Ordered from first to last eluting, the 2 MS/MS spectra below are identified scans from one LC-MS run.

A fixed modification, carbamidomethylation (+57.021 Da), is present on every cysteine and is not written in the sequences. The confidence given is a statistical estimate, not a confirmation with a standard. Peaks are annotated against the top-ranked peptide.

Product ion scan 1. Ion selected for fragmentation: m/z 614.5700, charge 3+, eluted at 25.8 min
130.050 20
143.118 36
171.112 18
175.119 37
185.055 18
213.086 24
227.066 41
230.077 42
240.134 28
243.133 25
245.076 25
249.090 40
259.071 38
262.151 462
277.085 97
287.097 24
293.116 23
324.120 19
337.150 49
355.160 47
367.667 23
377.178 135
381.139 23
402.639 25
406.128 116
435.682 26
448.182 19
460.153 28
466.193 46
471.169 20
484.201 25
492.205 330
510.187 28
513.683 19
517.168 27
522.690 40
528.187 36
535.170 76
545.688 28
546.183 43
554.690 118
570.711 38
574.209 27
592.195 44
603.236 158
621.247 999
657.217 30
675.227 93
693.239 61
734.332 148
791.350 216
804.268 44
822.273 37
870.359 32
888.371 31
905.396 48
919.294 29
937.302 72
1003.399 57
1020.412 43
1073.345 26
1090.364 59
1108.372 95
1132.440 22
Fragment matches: 143.12 internal-GL-CO; 171.11 internal-GL; 175.12 y1; 213.09 b2-CH4SO; 227.07 internal-ED-H2O; 230.08 internal-DN; 243.13 internal-LE; 245.08 internal-ED; 249.09 a2; 259.07 b2-H2O; 262.15 y2; 277.09 b2; 287.10 internal-DNG; 367.67 y6++; 377.18 y3; 406.13 b3; 471.17 b4-CH4SO; 492.21 y4; 535.17 b4; 592.20 b5; 603.24 y5-H2O; 621.25 y5; 675.23 b6-H2O; 693.24 b6; 734.33 y6; 791.35 y7; 804.27 b7-H2O; 822.27 b7; 888.37 y8-NH3; 905.40 y8; 919.29 b8-H2O; 937.30 b8; 1003.40 y9-NH3; 1020.41 y9; 1090.36 b10-H2O; 1108.37 b10; 1132.44 y10-NH3
First choice: M(+15.99)EEEGTEDNGLEDDSR
Reliability: firm
Bond coverage: 14 of 15; Species: Homo sapiens; Observed mass: 1840.688 Da

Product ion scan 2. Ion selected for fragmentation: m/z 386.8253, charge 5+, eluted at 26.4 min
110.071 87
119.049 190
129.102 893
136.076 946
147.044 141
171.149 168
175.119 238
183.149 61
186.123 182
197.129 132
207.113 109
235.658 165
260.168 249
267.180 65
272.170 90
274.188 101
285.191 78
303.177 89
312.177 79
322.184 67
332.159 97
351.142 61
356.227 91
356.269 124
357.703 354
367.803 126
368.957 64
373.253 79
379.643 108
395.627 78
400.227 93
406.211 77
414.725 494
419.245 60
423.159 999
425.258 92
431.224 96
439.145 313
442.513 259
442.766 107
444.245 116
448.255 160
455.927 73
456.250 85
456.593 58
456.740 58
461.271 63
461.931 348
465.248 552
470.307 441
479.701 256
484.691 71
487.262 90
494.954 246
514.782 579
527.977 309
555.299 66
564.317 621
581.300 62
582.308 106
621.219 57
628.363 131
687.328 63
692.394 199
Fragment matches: 136.08 immonium Y; 175.12 y1; 186.12 internal-GK; 285.19 internal-GKV; 303.18 y3; 322.18 y6++; 332.16 b3-NH3; 356.23 internal-VGAK; 357.70 y7++; 400.23 y4; 406.21 y8-NH3++; 414.73 y8++; 419.25 y12+++; 431.22 b4-NH3; 442.77 b9-H2O++; 448.26 b4; 461.93 y14+++; 465.25 y9++; 487.26 y5; 494.95 y15+++; 514.78 y10++; 527.98 y16+++; 564.32 y11++; 628.36 y12++; 692.39 y14++
First choice: YGKVVGAKVVTNARSPGAR
Reliability: firm
Bond coverage: 14 of 18; Observed mass: 1929.090 Da

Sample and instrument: Species of origin: Homo sapiens. enzyme=trypsin. The fragments were produced by HCD.